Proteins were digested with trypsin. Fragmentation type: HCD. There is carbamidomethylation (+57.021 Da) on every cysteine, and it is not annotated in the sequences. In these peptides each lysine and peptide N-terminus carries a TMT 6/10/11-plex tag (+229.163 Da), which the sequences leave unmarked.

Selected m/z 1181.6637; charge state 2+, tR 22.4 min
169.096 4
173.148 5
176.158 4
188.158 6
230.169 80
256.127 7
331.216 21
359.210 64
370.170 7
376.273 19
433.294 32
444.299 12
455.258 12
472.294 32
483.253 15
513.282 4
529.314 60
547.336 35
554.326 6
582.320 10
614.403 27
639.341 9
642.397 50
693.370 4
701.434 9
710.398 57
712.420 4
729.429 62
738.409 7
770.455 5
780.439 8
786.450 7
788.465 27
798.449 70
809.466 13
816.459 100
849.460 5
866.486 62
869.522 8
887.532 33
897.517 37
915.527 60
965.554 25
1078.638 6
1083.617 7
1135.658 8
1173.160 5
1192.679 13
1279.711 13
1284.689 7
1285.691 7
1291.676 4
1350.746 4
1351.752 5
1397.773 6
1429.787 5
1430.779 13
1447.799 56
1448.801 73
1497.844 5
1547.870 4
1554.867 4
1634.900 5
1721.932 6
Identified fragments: 376.273 y1+ +K, 433.294 y2+ +G, 547.336 y3+ +N, 710.398 y4+ +Y, 809.466 y5+ +V, 866.486 y6+ +G, 965.554 y7+ +V, 1078.638 y8+ +L, 1135.658 y9+ +G, 1192.679 y10+ +G, 1279.711 y11+ +S, 1350.746 y12+ +A, 1447.799 y13+ +P, 359.210 b1+ +E, 472.294 b2+ +L, 529.314 b3+ +G, 642.397 b4+ +L, 729.429 b5+ +S, 816.459 b6+ +S, 915.527 b7+ +V, 1083.617 b9+ +PA, 1284.689 b12+ +SGG, 1397.773 b13+ +L, 693.370 y4-NH3+, 849.460 y6-NH3+, 1429.787 y13-H2O+, 1430.779 y13-NH3+, 798.449 b6-H2O+, 897.517 b7-H2O+, 331.216 a1+, 444.299 a2+, 614.403 a4+, 701.434 a5+, 788.465 a6+, 887.532 a7+, 1173.160 precursor-NH3++, 169.096 int PA, 256.127 int PAS, 370.170 int PASGG, 483.253 int PASGGL, 230.169 whole tag, 1285.691 b12+ isotope, 1351.752 y12+ isotope, 1448.801 y13+ isotope
Proposed sequence: ELGLSSVPASGGLVGVYNGK
Confidence: 99%
Mods: only the fixed ones
Elemental formula: C100[13C]8H178N24[15N]2O32
Calculated monoisotopic mass: 2361.3310 Da
Precursor error: -7.7 ppm
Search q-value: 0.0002